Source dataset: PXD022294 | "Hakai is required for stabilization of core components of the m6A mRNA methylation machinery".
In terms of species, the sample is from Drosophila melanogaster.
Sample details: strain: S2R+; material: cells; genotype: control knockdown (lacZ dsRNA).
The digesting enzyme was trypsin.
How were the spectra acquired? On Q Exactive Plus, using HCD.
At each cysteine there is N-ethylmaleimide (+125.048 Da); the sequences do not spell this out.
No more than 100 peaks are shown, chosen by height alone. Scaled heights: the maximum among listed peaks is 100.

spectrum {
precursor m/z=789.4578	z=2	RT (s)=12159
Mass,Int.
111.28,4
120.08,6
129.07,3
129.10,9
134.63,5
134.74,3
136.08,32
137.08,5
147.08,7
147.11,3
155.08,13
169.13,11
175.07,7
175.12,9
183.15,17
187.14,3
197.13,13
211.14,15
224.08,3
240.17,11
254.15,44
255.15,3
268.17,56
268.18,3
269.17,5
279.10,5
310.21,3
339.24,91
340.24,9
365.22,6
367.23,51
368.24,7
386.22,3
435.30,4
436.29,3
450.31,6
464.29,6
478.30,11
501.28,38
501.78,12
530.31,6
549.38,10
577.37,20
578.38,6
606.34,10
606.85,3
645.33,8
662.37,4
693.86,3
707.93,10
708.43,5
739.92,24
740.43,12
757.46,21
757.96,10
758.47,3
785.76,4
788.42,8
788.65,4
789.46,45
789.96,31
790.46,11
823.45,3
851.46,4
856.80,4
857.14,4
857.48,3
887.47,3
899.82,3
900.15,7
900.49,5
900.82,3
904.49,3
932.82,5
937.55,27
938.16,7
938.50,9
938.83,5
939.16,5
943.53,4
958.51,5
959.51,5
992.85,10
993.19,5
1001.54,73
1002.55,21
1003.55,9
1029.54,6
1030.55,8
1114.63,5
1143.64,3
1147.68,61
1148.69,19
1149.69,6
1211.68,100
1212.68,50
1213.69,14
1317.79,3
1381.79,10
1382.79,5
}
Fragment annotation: 175.12 = y1 +R, 662.37 = y5, 904.49 = y7 +IE, 1001.54 = y8 +P, 501.28 = y8++, 1114.63 = y9 +I, 1211.68 = y10 +P, 606.34 = y10++, 1381.79 = y12 +GL, 739.92 = y13++ +P, 197.13 = b2 +VP, 254.15 = b3 +G, 367.23 = b4 +L, 464.29 = b5 +P, 577.37 = b6 +I, 887.47 = y7-NH3, 937.55 = y8-CH4SO, 1147.68 = y10-CH4SO, 1317.79 = y12-CH4SO, 707.93 = y13-CH4SO++, 169.13 = a2, 339.24 = a4, 436.29 = a5, 549.38 = a6, 757.46 = prec-CH4SO++, 789.46 = prec++, 155.08 = PG internal, 183.15 = LP-CO internal, 211.14 = LP internal, 268.17 = PGL internal, 365.22 = PGLP internal, 478.30 = PGLPI internal, 255.15 = b3 isotope, 269.17 = PGL internal isotope, 340.24 = a4 isotope, 368.24 = b4 isotope, 501.78 = y8++ isotope, 578.38 = b6 isotope, 606.85 = y10++ isotope, 708.43 = y13-CH4SO++ isotope, 740.43 = y13++ isotope, 757.96 = prec-CH4SO++ isotope, 758.47 = prec-CH4SO++ 2nd isotope, 789.96 = prec++ isotope, 790.46 = prec++ 2nd isotope, 1002.55 = y8 isotope, 1003.55 = y8 2nd isotope, 1148.69 = y10-CH4SO isotope, 1149.69 = y10-CH4SO 2nd isotope, 1212.68 = y10 isotope, 1213.69 = y10 2nd isotope, 1382.79 = y12 isotope
Top hit: VPGLPIPIENM[+15.9949]ILR [confident]
Modified residues: oxidation on M11
Precursor mass error: -0.0 ppm
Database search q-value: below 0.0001
Protein: Pre-mRNA-processing-splicing factor 8 (Prp8, A1Z8U0)
Position in protein: 788-801
Taxon: Drosophila melanogaster
Precursor neutral mass: 1576.901 Da
Order not fixed by the main ion series: I8-E9, N10-L13